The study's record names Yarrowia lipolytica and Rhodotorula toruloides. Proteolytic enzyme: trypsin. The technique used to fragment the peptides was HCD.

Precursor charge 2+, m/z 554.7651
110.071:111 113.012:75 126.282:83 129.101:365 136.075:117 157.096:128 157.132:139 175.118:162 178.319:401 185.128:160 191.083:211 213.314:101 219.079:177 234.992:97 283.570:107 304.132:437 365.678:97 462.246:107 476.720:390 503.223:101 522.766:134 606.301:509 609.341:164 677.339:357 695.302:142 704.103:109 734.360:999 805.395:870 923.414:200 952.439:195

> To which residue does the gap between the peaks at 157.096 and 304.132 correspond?
Taking the difference yields 147.036, in agreement with methionine (M) with oxidation, residue mass 147.035.

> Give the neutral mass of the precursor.
1107.516 Da, which is the difference m/z − 1.00728 multiplied by 2.

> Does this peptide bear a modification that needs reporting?
Yes, the peptide has oxidation on M3.

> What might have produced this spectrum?
GVM[+15.9949]AGAGSGMVR (near certain)

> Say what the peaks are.
| m/z | ion |
|---|---|
| 734.360 | y8 |
| 805.395 | y9 |
| 606.301 | y6 |
| 304.132 | b3 |
| 476.720 | y10++ |
| 129.101 | a2 |
| 677.339 | y7 |
| 191.083 | int(M[+15.9949]A-CO) |
| 952.439 | y10 |
| 219.079 | int(M[+15.9949]A) |
| 175.118 | y1 |
| 522.766 | precursor-CH4SO++ |
| 157.096 | b2 |
| 462.246 | y4 |
| 503.223 | b6 |